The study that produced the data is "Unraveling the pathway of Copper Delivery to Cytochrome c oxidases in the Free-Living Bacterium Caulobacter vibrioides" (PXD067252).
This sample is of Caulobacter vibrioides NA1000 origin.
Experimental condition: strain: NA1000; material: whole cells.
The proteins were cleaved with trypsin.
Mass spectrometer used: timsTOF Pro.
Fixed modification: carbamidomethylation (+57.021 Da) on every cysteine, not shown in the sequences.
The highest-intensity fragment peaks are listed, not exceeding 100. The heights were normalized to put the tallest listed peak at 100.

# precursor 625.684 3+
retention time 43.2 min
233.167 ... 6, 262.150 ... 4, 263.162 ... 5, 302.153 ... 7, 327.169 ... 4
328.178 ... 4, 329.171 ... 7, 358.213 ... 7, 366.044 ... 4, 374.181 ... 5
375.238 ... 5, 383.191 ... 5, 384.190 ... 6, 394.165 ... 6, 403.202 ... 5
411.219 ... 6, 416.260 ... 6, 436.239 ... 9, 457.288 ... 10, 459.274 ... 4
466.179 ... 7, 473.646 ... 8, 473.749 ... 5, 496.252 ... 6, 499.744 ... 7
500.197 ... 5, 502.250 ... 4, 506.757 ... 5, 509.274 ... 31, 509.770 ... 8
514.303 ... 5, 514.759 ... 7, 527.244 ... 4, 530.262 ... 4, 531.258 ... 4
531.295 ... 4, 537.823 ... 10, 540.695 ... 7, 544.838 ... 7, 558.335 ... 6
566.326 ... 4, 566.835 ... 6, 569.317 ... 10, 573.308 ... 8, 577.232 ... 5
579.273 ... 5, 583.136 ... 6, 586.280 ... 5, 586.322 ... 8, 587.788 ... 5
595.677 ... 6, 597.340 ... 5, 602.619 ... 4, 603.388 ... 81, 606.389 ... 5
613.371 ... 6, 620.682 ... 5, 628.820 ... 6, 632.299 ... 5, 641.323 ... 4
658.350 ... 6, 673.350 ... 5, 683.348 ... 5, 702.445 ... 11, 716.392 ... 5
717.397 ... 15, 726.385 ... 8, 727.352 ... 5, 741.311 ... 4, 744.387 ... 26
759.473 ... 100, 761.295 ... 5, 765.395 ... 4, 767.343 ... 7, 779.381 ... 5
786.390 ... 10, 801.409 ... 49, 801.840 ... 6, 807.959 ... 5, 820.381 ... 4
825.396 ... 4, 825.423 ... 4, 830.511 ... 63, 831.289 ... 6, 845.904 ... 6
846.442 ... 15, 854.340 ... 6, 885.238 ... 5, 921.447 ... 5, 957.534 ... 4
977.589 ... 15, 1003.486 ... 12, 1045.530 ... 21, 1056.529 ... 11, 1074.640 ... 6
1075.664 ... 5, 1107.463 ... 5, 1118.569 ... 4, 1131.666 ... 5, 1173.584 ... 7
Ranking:
1) AKSDQLTGPFAGVPFLVK - good
Modifications: none | Molecular formula: C88H139N21O24 | Calculated mass: 1874.0302 Da | Matched intensity: 46% | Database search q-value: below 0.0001 | Protein's organism: Caulobacter vibrioides
Annotation:
y(7): 759.473
y(5): 603.388
y(8): 830.511
b(8): 801.409
b(7): 744.387
b(10): 1045.530
y(9): 977.589
y(6): 702.445
y(10)^2: 537.823
b(7)-H2O: 726.385
b(10)-NH3^2: 514.759
internal PFL: 358.213
b(12): 1173.584
y(10): 1074.640
b(4)-H2O: 384.190
a(7): 716.392
y(11): 1131.666
b(7)-NH3: 727.352
b(5): 530.262
y(11)^2: 566.326